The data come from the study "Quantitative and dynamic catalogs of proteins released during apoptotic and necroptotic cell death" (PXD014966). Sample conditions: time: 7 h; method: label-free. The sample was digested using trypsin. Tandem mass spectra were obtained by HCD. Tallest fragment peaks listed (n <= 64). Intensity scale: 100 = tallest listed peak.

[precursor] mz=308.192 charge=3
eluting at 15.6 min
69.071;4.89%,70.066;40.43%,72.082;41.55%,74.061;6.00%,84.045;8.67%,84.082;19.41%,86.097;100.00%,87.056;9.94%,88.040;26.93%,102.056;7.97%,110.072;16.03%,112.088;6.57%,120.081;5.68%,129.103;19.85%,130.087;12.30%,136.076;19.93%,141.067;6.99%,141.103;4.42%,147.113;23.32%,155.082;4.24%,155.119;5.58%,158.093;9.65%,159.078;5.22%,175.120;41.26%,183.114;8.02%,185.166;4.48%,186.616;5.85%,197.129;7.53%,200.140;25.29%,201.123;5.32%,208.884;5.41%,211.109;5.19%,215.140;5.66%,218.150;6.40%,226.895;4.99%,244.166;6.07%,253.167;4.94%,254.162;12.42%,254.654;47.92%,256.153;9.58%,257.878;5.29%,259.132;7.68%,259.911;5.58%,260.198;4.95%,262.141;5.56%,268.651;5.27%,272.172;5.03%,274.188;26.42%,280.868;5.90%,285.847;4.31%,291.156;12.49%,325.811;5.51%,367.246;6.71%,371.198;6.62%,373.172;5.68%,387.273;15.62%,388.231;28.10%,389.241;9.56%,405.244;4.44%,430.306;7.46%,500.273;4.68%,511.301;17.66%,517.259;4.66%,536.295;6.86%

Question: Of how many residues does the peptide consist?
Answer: 7 residues long.

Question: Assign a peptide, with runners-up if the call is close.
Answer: LREHLVR
Certainty: high

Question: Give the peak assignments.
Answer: immonium V 72.082, immonium E-H2O 84.045, immonium L/I 86.097, immonium E 102.056, immonium H 110.072, immonium R-NH3 112.088, y1-NH3 158.093, y1 175.120, b2-NH3 253.167, b4++ 268.651, y2 274.188, y3 387.273, y6++ 405.244, b4 536.295

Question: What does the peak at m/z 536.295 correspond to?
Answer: m/z 536.295 is b4: the first 4 residues (LREH), charge 1+.

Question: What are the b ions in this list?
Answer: b4.

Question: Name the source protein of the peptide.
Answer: SAFB-like transcription modulator (SLTM, Q9NWH9), residues 615 to 621.